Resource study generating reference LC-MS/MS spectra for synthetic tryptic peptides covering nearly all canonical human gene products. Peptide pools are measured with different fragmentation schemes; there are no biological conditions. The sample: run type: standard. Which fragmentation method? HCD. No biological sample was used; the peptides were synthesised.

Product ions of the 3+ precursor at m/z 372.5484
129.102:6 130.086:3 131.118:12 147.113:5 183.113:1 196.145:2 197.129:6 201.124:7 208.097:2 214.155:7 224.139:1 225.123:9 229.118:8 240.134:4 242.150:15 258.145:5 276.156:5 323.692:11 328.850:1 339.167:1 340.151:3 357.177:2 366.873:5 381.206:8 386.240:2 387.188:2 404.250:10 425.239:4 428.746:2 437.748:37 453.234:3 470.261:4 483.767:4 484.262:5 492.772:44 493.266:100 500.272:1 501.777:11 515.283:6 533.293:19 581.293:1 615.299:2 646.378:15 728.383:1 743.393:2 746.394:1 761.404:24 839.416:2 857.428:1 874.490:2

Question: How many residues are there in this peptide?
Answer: It has 9 residues.

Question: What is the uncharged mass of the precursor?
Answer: Neutral mass: 1114.623 Da; formula: (m/z − 1.00728) × 3.

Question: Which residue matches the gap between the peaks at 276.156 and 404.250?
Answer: For a gap of 128.094, the match is lysine (K), with residue mass 128.095.

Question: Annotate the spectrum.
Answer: {"y1 +K": 147.113, "y2 +E": 276.156, "y3 +K": 404.250, "y4 +E": 533.293, "y5 +I": 646.378, "y5²⁺": 323.692, "y6 +D": 761.404, "y6²⁺": 381.206, "y7 +L": 874.490, "y7²⁺": 437.748, "y8²⁺ +Q": 501.777, "b2 +LQ": 242.150, "b4 +LD": 470.261, "y1-H2O": 129.102, "y1-NH3": 130.086, "y2-H2O": 258.145, "y3-H2O": 386.240, "y4-H2O": 515.283, "y6-H2O": 743.393, "y7-H2O²⁺": 428.746, "y8-H2O²⁺": 492.772, "y8-NH3²⁺": 493.266, "b2-H2O": 224.139, "b2-NH3": 225.123, "b4-NH3": 453.234, "a2": 214.155, "prec-NH3³⁺": 366.873, "LD-CO internal": 201.124, "LD internal": 229.118, "QLD internal": 357.177, "EKE internal": 387.188, "IEKE internal": 500.272}

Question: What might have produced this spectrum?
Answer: LQLDIEKEK
Chance of being right: 99%

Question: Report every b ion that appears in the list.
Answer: b2 and b4.

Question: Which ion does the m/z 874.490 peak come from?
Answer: The annotation at m/z 874.490 is y7, which stands for the last 7 residues (LDIEKEK), charge 1+.

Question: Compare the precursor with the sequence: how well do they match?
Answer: We calculate m/z 372.5484, so the error is 0.0 ppm.

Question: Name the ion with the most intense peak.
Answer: The identity of the m/z 493.266 peak is y8-NH3²⁺: the last 8 residues (QLDIEKEK), charge 2+ after loss of ammonia.